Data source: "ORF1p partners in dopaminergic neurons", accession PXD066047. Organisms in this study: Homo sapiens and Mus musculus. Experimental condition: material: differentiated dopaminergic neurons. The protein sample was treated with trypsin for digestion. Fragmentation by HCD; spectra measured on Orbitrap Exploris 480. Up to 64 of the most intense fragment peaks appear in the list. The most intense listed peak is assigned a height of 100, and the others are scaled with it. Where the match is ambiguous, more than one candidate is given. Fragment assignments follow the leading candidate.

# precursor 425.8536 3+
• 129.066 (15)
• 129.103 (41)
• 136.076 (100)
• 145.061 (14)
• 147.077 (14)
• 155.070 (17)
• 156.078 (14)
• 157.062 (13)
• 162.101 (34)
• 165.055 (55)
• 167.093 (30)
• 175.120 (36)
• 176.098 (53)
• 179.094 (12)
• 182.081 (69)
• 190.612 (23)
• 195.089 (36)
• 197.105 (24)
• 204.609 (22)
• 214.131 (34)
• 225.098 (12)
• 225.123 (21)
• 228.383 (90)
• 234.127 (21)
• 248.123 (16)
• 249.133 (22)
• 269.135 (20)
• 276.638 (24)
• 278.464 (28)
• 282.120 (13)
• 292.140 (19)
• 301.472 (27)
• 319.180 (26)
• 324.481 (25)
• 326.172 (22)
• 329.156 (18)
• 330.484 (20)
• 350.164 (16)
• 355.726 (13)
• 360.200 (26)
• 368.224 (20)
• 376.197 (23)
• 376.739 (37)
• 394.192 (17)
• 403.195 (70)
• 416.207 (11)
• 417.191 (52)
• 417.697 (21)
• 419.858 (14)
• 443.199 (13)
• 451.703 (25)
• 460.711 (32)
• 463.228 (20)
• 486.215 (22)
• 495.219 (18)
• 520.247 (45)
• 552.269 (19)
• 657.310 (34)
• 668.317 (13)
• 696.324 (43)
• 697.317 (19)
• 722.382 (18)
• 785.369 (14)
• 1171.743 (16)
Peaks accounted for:
- 182.081: y1
- 214.131: b2
- 176.098: b3²⁺
- 204.609: b4²⁺
- 248.123: b5²⁺
- 552.269: b6
- 276.638: b6²⁺
- 696.324: b8
- 417.191: b9²⁺
- 460.711: b10²⁺
- 197.105: b2-NH3
- 167.093: b3-H2O²⁺
- 451.703: b10-H2O²⁺
- 495.219: b11-H2O²⁺
- 419.858: precursor-H2O³⁺
- 282.120: int. HGS
- 136.076: imm Y
Call: GRHGSGSGHSSSY, 99%
Modifications: none
Elemental formula: C50H74N20O20
Error: +0.1 ppm
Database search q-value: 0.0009
From protein: Hornerin (HRNR, Q86YZ3)
Taxon: Homo sapiens
Residues the ladder does not order: G1-R2, S7-G8